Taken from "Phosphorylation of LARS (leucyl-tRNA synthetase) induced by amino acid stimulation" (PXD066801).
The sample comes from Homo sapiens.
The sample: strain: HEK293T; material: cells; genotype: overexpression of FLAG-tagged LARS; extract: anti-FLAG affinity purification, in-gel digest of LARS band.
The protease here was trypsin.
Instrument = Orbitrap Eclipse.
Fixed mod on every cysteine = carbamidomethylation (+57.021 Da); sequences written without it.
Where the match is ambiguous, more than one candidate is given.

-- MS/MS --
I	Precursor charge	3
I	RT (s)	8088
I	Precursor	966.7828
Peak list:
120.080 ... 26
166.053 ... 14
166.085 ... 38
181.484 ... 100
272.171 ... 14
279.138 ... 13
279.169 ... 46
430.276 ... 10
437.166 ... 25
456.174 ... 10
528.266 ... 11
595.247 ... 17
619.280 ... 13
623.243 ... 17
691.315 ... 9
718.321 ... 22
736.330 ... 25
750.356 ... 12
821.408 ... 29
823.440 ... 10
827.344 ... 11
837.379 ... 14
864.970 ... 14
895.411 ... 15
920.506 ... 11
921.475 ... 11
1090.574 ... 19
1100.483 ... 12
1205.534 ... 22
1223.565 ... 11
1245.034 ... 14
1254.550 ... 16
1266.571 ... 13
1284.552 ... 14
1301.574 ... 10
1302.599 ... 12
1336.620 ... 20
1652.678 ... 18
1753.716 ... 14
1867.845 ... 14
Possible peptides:
#1 SSFDWLTGSSTDPLVDHTSPSSDSLLF - 90%
PTMs: none
Elemental formula: C128H188N30O47
Monoisotopic mass: 2897.3243 Da
Error: +0.8 ppm
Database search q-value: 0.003
Protein: DNA-dependent protein kinase catalytic subunit (PRKDC, P78527)
Residues: 2654-2680
Specificity: one end was not made by the enzyme
Order taken from the database: S1-D4, G8-D12, P13-L25
Peak annotations:
120.080 F immonium
166.085 y1
279.169 y2
437.166 b4
595.247 a5
623.243 b5
718.321 b6-H2O
736.330 b6
750.356 y7-H2O
837.379 b7
1100.483 b21-H2O 2+
1245.034 b24-H2O 2+
1284.552 b12
1301.574 b25-H2O 2+